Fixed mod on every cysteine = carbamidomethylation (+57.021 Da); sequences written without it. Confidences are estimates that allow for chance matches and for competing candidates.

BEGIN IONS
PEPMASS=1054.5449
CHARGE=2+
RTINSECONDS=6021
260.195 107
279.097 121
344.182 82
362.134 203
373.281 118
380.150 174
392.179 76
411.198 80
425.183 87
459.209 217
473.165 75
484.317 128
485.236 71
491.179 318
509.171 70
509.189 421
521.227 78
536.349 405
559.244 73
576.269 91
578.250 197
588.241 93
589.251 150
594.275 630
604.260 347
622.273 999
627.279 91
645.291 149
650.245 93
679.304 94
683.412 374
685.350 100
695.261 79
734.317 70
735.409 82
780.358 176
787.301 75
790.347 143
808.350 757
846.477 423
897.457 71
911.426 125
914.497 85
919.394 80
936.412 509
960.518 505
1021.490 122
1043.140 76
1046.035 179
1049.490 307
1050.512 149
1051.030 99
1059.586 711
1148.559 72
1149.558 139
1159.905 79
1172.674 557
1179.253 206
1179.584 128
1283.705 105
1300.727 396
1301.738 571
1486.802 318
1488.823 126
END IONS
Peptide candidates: {"YDTELWQIVNYFYLLK": "secure, 99%"}
Modifications: none | Share of listed intensity explained: 76% | Bonds covered: 13 of 15 | Measured neutral mass: 2107.075 Da | Stretches of unproven order: Y1-D2, L15-K16
Peaks accounted for:
m/z 260.195: y2
m/z 373.281: y3
m/z 536.349: y4
m/z 683.412: y5
m/z 846.477: y6
m/z 960.518: y7
m/z 1059.586: y8
m/z 1172.674: y9
m/z 1300.727: y10
m/z 1486.802: y11
m/z 279.097: b2
m/z 380.150: b3
m/z 509.189: b4
m/z 622.273: b5
m/z 808.350: b6
m/z 936.412: b7
m/z 1049.490: b8
m/z 1148.559: b9
m/z 1283.705: y10-NH3
m/z 362.134: b3-H2O
m/z 491.179: b4-H2O
m/z 604.260: b5-H2O
m/z 790.347: b6-H2O
m/z 919.394: b7-NH3
m/z 594.275: a5
m/z 780.358: a6
m/z 1046.035: precursor-NH3²⁺
m/z 344.182: int TEL
m/z 425.183: int NYF
m/z 459.209: int DTEL
m/z 588.241: int NYFY
m/z 1301.738: y10 M+1

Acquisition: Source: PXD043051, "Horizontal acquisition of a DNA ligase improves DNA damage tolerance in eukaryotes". The biological material was derived from Adineta vaga. Recorded for this sample: material: whole animal soluble protein extract. Digested with trypsin. Run on timsTOF Pro.